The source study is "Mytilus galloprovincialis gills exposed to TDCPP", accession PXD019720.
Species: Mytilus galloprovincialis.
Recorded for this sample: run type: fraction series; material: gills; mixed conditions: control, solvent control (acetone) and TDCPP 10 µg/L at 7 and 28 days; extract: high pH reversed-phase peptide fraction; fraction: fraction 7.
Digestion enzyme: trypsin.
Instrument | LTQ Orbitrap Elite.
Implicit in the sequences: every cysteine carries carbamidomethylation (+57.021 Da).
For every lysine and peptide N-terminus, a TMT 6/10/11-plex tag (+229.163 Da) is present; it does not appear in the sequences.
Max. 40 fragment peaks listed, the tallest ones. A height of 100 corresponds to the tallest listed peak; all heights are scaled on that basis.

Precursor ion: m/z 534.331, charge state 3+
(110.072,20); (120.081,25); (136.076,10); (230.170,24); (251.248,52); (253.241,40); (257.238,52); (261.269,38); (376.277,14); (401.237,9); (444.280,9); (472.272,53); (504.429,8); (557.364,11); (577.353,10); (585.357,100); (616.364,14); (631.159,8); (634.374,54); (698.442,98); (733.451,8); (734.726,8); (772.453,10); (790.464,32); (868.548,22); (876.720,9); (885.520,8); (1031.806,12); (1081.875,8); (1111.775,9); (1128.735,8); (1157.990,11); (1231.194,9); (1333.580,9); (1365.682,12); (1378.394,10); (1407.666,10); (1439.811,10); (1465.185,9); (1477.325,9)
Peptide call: GNALLIGVGGSGK - 0.99
PTMs: only the fixed ones; Formula: C65[13C]8H127N17[15N]2O20; Explained intensity: 53%; Neutral mass: 1599.971 Da; Residues the ladder does not order: G1-N2, G10-G12
Peak labels: 230.170 -> whole tag; 376.277 -> y1+; 401.237 -> b2+; 444.280 -> a3+; 472.272 -> b3+; 557.364 -> a4+; 577.353 -> y4+; 585.357 -> b4+; 616.364 -> y5-H2O+; 634.374 -> y5+; 698.442 -> b5+; 772.453 -> y7-H2O+; 790.464 -> y7+; 868.548 -> b7+